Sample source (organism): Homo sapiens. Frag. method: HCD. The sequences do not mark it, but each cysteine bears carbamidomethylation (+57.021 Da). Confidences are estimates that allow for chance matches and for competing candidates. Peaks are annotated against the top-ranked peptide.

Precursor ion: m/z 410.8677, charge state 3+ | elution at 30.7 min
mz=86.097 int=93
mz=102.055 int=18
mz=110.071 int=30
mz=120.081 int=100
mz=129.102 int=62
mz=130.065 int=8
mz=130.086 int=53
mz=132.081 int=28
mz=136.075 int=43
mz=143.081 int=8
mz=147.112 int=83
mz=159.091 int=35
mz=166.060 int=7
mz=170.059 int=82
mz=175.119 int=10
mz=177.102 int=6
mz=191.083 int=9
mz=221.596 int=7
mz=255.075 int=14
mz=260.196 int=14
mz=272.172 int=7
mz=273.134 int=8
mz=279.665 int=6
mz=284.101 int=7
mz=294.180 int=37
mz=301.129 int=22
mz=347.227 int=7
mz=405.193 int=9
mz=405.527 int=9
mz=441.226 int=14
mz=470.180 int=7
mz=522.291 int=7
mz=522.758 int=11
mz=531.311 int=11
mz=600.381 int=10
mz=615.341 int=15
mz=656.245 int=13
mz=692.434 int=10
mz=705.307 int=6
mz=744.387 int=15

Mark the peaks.
y1 +K (147.11); y2 +L (260.20); y3 +S (347.23); y5(2+) +PN (279.67); y6 +G (615.34); y7 +E (744.39); y8(2+) +H (441.23); y9(2+) +Y (522.76); y1-H2O (129.10); y1-NH3 (130.09); parent-NH3(3+) (405.19); internal-YH-CO (273.13); internal-YH (301.13); imm(L/I) (86.10); imm(E) (102.06); imm(H) (110.07); imm(Y) (136.08); imm(W) (159.09); parent-NH3(3+) isotope (405.53)

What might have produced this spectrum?
WYHEGPNSLK, probability 99%

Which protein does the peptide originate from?
U4/U6 small nuclear ribonucleoprotein Prp4 (PRPF4, O43172), residues 166 to 175.